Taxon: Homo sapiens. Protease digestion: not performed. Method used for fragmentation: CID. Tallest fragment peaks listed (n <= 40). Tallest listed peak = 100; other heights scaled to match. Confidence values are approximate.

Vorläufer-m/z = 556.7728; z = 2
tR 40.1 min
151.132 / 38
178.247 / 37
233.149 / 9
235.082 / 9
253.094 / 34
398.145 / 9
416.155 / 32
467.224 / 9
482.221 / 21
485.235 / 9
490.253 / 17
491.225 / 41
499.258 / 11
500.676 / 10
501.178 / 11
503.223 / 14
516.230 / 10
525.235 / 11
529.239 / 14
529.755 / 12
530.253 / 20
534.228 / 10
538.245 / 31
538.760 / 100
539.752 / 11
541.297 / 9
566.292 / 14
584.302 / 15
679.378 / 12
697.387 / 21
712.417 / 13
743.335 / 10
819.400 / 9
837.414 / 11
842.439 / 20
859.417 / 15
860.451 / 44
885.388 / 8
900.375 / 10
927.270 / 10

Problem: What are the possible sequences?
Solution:
- DHYLVDHTL 99%

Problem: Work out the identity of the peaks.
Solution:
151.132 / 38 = ?
178.247 / 37 = ?
233.149 / 9 = y(2)+
235.082 / 9 = b(2)-H2O+
253.094 / 34 = b(2)+
398.145 / 9 = b(3)-H2O+
416.155 / 32 = b(3)+
467.224 / 9 = y(4)-H2O+
482.221 / 21 = b(8)-H2O++
485.235 / 9 = y(4)+
490.253 / 17 = y(8)-H2O++
491.225 / 41 = b(8)++
499.258 / 11 = y(8)++
500.676 / 10 = ?
501.178 / 11 = ?
503.223 / 14 = ?
516.230 / 10 = ?
525.235 / 11 = ?
529.239 / 14 = b(4)+
529.755 / 12 = ?
530.253 / 20 = ?
534.228 / 10 = ?
538.245 / 31 = ?
538.760 / 100 = ?
539.752 / 11 = ?
541.297 / 9 = ?
566.292 / 14 = y(5)-H2O+
584.302 / 15 = y(5)+
679.378 / 12 = y(6)-H2O+
697.387 / 21 = y(6)+
712.417 / 13 = ?
743.335 / 10 = b(6)+
819.400 / 9 = ?
837.414 / 11 = ?
842.439 / 20 = y(7)-H2O+
859.417 / 15 = ?
860.451 / 44 = y(7)+
885.388 / 8 = ?
900.375 / 10 = ?
927.270 / 10 = ?

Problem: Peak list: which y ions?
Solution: y2, y4, y5, y6, y7 and y8.

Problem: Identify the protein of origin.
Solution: Fatty acid synthase (FASN, P49327), residues 872 to 880.